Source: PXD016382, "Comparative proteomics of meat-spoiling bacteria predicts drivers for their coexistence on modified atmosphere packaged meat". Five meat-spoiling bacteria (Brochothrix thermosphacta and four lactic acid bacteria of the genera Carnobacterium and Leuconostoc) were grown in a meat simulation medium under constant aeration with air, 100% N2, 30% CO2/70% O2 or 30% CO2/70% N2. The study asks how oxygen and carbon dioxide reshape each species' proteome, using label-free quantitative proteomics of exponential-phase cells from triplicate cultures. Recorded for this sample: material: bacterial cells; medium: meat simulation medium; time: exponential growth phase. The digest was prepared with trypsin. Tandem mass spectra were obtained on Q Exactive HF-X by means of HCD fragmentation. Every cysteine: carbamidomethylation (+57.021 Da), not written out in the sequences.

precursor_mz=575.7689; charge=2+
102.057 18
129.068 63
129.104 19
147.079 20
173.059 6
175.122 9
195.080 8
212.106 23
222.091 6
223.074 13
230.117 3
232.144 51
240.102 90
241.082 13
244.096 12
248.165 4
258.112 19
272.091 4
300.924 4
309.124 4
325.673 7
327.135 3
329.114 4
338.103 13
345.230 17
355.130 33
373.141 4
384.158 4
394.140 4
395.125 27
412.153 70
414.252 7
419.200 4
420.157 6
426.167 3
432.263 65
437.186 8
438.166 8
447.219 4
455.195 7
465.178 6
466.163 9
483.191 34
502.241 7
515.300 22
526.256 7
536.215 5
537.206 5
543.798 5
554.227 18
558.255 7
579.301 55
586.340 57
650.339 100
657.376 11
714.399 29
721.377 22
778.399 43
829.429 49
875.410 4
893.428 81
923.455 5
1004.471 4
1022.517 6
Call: EQN[Deamidated]GAAM[Oxidation]SLGR
Conf.: confident, 99%
PTMs: deamidation on N3 and oxidation on M7
Calculated mass: 1149.5084 Da
Precursor error: +12.9 ppm
Share of listed intensity explained: 81%
Bonds covered: 9 of 10
Measured neutral mass: 1149.523 Da
Peak annotations: 102.057 a1, 129.068 int. GA, 173.059 int. N[Deamidated]G, 175.122 y1, 230.117 a2, 232.144 y2, 240.102 b2-H2O, 241.082 b2-NH3, 244.096 int. QN[Deamidated], 258.112 b2, 325.673 y6++, 345.230 y3, 355.130 b3-H2O, 373.141 b3, 412.153 b4-H2O, 414.252 y4-H2O, 419.200 int. AM[Oxidation]SL, 432.263 y4, 447.219 y9++, 483.191 b5-H2O, 502.241 y10-H2O++, 515.300 y5-CH4SO, 554.227 b6-H2O, 579.301 y5, 586.340 y6-CH4SO, 650.339 y6, 657.376 y7-CH4SO, 714.399 y8-CH4SO, 721.377 y7, 778.399 y8, 829.429 y9-CH4SO, 875.410 y9-H2O, 893.428 y9, 1004.471 y10-NH3